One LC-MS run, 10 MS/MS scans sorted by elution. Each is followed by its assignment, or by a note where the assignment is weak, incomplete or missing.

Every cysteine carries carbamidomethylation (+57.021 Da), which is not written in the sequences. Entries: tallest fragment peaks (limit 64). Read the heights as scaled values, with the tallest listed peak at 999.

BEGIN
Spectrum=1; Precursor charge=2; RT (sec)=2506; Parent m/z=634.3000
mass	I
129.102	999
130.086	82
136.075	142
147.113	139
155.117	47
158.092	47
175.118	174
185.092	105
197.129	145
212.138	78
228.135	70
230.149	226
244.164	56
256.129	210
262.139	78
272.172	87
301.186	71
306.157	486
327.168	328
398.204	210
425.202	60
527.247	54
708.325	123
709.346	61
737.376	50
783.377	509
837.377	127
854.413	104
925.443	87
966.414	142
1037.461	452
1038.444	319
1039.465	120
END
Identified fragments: 158.092: y1-NH3; 175.118: y1; 212.138: b2-H2O; 230.149: b2; 301.186: b3; 306.157: y2; 708.325: y6; 837.377: y7; 966.414: y8; 1037.461: y9
Rank 1: TKAEESLSDMR at M+1 [99%]
Modifications: none; Calculated mass: 1265.5922 Da; Share of listed intensity explained: 32%; Protein match: Ankycorbin (Rai14, Q5U312); Residues the ladder does not order: T1-K2, S6-D9

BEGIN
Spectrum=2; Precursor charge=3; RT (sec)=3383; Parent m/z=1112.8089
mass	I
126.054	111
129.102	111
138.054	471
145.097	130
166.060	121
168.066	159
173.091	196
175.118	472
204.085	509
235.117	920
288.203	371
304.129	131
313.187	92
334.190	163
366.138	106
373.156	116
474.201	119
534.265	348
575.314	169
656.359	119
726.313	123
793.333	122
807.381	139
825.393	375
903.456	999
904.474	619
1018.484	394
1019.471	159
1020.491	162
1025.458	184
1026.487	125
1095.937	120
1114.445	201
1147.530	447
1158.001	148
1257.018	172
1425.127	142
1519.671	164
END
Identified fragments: 145.097: a2; 173.091: b2; 175.118: y1; 235.117: int(PH); 288.203: y2; 304.129: b3; 334.190: int(PHV); 373.156: b4-H2O; 474.201: b5-H2O; 534.265: int(PHVAE); 575.314: y5; 726.313: b7; 807.381: b8-H2O; 825.393: b8; 903.456: y9; 1018.484: y10; 1025.458: b10; 1147.530: y11; 1519.671: y14
Rank 1: TAMSTPHVAEPAENEHDEQDEN[+0.9840]GAEASAELR [90%]
Modifications: deamidation on N22; Calculated mass: 3335.4120 Da; Mass error: -2.1 ppm; Share of listed intensity explained: 61%; Protein match: Moesin (Msn, O35763); Residues the ladder does not order: T1-A2, S4-H7, A9-E10, P11-D17, E18-D20, G23-A26, S27-E29

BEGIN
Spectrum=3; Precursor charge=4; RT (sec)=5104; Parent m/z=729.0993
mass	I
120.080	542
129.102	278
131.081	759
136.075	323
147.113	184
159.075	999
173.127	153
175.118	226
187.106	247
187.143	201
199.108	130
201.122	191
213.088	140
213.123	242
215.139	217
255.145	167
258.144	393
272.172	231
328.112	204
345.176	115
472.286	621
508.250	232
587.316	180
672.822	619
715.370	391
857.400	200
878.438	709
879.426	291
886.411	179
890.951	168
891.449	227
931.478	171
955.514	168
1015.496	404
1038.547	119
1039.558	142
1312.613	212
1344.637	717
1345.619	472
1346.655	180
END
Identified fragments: 131.081: a2; 136.075: immonium Y; 159.075: b2; 173.127: int(SI-CO); 175.118: y1; 187.106: int(VS); 199.108: int(PT); 201.122: int(SI); 213.088: int(PD); 255.145: y2-NH3; 258.144: b3; 272.172: y2; 328.112: int(PDD); 345.176: b4; 472.286: y4; 508.250: y8^2; 587.316: y5; 672.822: y11^2; 715.370: y6; 878.438: y7; 890.951: y15^2; 891.449: y15^2 M+1; 1015.496: y8; 1312.613: b24-H2O^2; 1344.637: y11
Rank 1: SAVSGPDDYLQHSIVPTMHYQDSLPR [90%]
Modifications: none; Calculated mass: 2912.3763 Da; Mass error: -2.8 ppm; Share of listed intensity explained: 71%; Protein match: Carnitine O-palmitoyltransferase 2, mitochondrial (Cpt2, P18886); Peptide ends: one end was not made by the enzyme; Residues the ladder does not order: S1-A2, G5-Q11, H12-V15, P16-M18, S23-L24

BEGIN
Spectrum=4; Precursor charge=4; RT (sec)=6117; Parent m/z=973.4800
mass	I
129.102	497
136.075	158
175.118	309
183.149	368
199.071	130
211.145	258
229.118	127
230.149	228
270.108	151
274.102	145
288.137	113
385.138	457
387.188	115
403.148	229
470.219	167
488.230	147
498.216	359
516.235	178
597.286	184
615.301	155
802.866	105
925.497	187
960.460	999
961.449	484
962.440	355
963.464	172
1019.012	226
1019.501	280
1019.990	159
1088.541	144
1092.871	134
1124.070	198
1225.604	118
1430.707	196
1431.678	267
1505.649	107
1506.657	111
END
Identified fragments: 136.075: immonium Y; 175.118: y1; 183.149: int(PL-CO); 199.071: b2-H2O; 211.145: int(PL); 229.118: int(DL); 230.149: int(TK); 270.108: b3-H2O; 288.137: int(WT); 385.138: b4-H2O; 387.188: int(SADL); 403.148: b4; 498.216: b5-H2O; 516.235: b5; 597.286: b6-H2O; 615.301: b6; 802.866: y13^2; 960.460: y8; 962.440: y16^2; 1019.012: y17^2; 1088.541: y9; 1124.070: y19^2; 1430.707: y26^2
Rank 1: ESADLVWTKPLSDGGSPILGYVVECQKPGTTQWDR at M+1 [90%]
Modifications: only the fixed ones; Calculated mass: 3888.8993 Da; Share of listed intensity explained: 66%; Residues the ladder does not order: E1-D4, W7-K9, P10-S16, P17-I18, G20-V22, V23-Q26, P28-D34

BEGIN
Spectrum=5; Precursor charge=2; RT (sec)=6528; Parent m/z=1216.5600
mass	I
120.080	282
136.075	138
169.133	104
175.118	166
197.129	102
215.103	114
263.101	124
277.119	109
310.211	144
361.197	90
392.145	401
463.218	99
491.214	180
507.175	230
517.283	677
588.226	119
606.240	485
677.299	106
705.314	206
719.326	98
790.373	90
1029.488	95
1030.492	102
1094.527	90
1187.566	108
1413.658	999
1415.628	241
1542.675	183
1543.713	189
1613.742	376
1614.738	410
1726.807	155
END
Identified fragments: 120.080: immonium F; 136.075: immonium Y; 175.118: y1; 215.103: b2; 263.101: int(DF); 277.119: int(FE); 361.197: y2; 392.145: int(DFE); 463.218: a4; 491.214: b4; 507.175: int(DFED); 517.283: y4; 588.226: b5-H2O; 606.240: b5; 705.314: b6; 1029.488: y8; 1030.492: y8 M+1; 1187.566: y10; 1413.658: y12; 1542.675: y13; 1613.742: y14; 1614.738: y14 M+1; 1726.807: y15
Rank 1: VDFEDVIAEPEGTYSFDGVWR at M+1 [99%]
Modifications: none; Calculated mass: 2430.1016 Da; Share of listed intensity explained: 83%; Protein match: Caveolin-3 (Cav3, P51638); Residues the ladder does not order: V1-D2, F3-E4, P10-E11, G12-T13, Y14-D17, G18-V19

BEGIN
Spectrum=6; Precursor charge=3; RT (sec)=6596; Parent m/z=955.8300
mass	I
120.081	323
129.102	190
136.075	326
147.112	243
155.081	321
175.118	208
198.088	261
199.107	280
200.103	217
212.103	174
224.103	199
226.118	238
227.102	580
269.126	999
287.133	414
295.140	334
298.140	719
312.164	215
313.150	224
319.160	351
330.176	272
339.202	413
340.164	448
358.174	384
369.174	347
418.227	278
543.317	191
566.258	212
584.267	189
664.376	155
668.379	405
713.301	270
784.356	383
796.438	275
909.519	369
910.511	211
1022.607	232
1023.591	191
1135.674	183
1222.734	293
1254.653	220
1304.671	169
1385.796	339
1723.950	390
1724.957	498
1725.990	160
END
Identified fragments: 129.102: y1-H2O; 136.075: immonium Y; 147.112: y1; 199.107: int(PE-CO); 200.103: b3; 227.102: int(PE); 269.126: b4-H2O; 287.133: b4; 298.140: int(APE); 319.160: y3; 330.176: a5; 340.164: b5-H2O; 358.174: b5; 369.174: int(APEA); 418.227: y4; 566.258: b7-H2O; 584.267: b7; 668.379: y6; 796.438: y7; 909.519: y8; 1022.607: y9; 1135.674: y10; 1222.734: y11; 1254.653: y24^2; 1385.796: y12; 1724.957: y15
Rank 1: AGASAPEAAGSAEAPLQ[+0.9840]YSLLLQHLVGDK [45%]; alternatively AGASAPEAAGSAEAPLQYSLLLQHLVGDK at M+1 [45%]
Protein match: Mitochondrial import inner membrane translocase subunit Tim22 (Timm22, Q9JKW1)

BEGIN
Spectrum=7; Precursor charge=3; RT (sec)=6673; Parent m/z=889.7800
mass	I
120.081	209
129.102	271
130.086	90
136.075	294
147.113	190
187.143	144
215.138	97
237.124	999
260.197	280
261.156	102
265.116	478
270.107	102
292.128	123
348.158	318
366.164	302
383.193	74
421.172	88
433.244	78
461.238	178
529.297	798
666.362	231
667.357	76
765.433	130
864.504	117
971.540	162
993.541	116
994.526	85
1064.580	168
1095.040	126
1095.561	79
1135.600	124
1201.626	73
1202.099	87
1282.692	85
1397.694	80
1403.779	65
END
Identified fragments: 120.081: immonium F; 129.102: y1-H2O; 130.086: y1-NH3; 136.075: immonium Y; 147.113: y1; 215.138: int(TI); 237.124: a2; 260.197: y2; 265.116: b2; 270.107: int(PGD); 292.128: int(YQ); 348.158: b3-H2O; 366.164: b3; 383.193: int(PGDL); 421.172: int(YQE); 461.238: b4-H2O; 529.297: y5; 666.362: y6; 765.433: y7; 864.504: y8; 993.541: y9; 1064.580: y10; 1135.600: y11; 1201.626: y21^2; 1282.692: y12; 1397.694: y13
Rank 1: TYTIYQELEKDFAAEVVHPGDLK at M+1 [75%]; alternatively TYTIYQ[+0.9840]ELEKDFAAEVVHPGDLK [20%]
Protein match: Tyrosine--tRNA ligase, cytoplasmic (Yars1, Q4KM49)

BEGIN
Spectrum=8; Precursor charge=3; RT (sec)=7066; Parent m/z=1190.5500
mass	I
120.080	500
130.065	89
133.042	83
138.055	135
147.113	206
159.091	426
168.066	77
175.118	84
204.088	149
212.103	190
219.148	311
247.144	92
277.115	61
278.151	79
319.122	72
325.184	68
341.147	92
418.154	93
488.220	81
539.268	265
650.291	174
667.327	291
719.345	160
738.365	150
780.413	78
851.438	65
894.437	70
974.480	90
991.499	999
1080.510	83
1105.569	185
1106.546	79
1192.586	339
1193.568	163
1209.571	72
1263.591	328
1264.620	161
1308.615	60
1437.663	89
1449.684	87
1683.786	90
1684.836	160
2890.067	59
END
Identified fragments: 120.080: immonium F; 133.042: immonium C(cam); 147.113: y1; 159.091: immonium W; 212.103: int(NP); 219.148: a2; 247.144: b2; 277.115: int(EF); 278.151: y2; 325.184: int(PNI); 341.147: int(PDQ); 418.154: int(CWA); 539.268: y4; 650.291: y5-NH3; 667.327: y5; 719.345: b13-H2O^2; 780.413: y6; 894.437: y7; 974.480: y8-NH3; 991.499: y8; 1192.586: y10; 1263.591: y11; 1308.615: b12-H2O; 1437.663: b13-H2O; 1449.684: y12; 1683.786: b15
Rank 1: VFPDQFIHLGGDEVEFECWASNPNIQNFMK at M+1 [90%]
Modifications: only the fixed ones; Calculated mass: 3567.6228 Da; Share of listed intensity explained: 74%; Protein match: Beta-hexosaminidase subunit beta (Hexb, Q6AXR4); Residues the ladder does not order: V1-F2, P3-E15, F16-C18, S21-N22, N27-F28

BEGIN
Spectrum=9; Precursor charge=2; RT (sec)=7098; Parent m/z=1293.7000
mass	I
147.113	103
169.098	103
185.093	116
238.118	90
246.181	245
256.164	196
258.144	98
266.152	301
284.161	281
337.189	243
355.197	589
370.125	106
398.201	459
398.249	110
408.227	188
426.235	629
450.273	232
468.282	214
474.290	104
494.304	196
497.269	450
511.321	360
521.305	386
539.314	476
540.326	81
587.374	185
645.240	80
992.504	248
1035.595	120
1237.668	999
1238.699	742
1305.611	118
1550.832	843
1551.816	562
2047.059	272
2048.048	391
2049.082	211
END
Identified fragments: 147.113: y1; 169.098: b2; 185.093: int(PS); 238.118: b3-H2O; 246.181: y2; 258.144: int(SVA); 266.152: int(PSV-H2O); 284.161: int(PSV); 337.189: b4-H2O; 355.197: b4; 398.201: int(PTAQ); 408.227: b5-H2O; 426.235: b5; 468.282: int(PSVAL); 474.290: y4; 497.269: int(PTAQV); 511.321: a6; 521.305: b6-H2O; 539.314: b6; 587.374: y5; 1035.595: b11; 1237.668: y11; 1550.832: y14; 2047.059: y19; 2048.048: y19 M+1
Rank 1: APSVALPTAQVPTDPGYFSVLLDVK at M+1 [90%]
Modifications: none; Calculated mass: 2584.3789 Da; Share of listed intensity explained: 74%; Protein match: Heat shock protein beta-6 (Hspb6, P97541); Residues the ladder does not order: A1-P2, S3-V4, P7-V11, P12-D14, P15-V20, L22-D23

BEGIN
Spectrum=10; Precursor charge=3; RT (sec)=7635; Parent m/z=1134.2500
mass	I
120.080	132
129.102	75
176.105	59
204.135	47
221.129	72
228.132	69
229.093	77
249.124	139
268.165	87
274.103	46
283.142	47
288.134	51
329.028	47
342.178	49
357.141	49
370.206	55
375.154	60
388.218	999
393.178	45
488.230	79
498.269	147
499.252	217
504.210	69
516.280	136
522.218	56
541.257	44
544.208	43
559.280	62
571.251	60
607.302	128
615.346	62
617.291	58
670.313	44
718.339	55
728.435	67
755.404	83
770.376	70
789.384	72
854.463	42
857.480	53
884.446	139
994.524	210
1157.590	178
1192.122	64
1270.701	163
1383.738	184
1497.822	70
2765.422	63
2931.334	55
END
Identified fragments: 120.080: immonium F; 129.102: y1-H2O; 204.135: y2; 221.129: a2; 229.093: int(NN); 249.124: b2; 274.103: int(GSE); 288.134: b3-H2O; 342.178: int(NNL); 370.206: y4-H2O; 375.154: int(TGSE); 388.218: y4; 393.178: b4; 498.269: y5-H2O; 499.252: y5-NH3; 504.210: b5-H2O; 516.280: y5; 522.218: b5; 615.346: y6; 617.291: b6-H2O; 728.435: y7; 789.384: b8-H2O; 857.480: y8; 994.524: y9; 1157.590: y10; 1270.701: y11; 1383.738: y12; 2765.422: y25
Rank 1: FTGSELATLVNNLNDAQDIIIYHELVQPSGK at M+1 [35%]; alternatively FTGSELATLVNNLN[+0.9840]DAQDIIIYHELVQPSGK [15%]; alternatively FTGSELATLVN[+0.9840]NLNDAQDIIIYHELVQPSGK [15%]; alternatively FTGSELATLVNN[+0.9840]LNDAQDIIIYHELVQPSGK [15%]
Protein match: Very low-density lipoprotein receptor (Vldlr, P98166)

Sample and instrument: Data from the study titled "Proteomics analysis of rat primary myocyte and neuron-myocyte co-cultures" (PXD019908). The material is from Rattus norvegicus. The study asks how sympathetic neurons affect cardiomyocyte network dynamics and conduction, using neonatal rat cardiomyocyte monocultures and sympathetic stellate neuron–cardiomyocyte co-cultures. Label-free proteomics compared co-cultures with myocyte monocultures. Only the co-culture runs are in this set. Digestion of the proteins employed trypsin. Instrument: Q Exactive.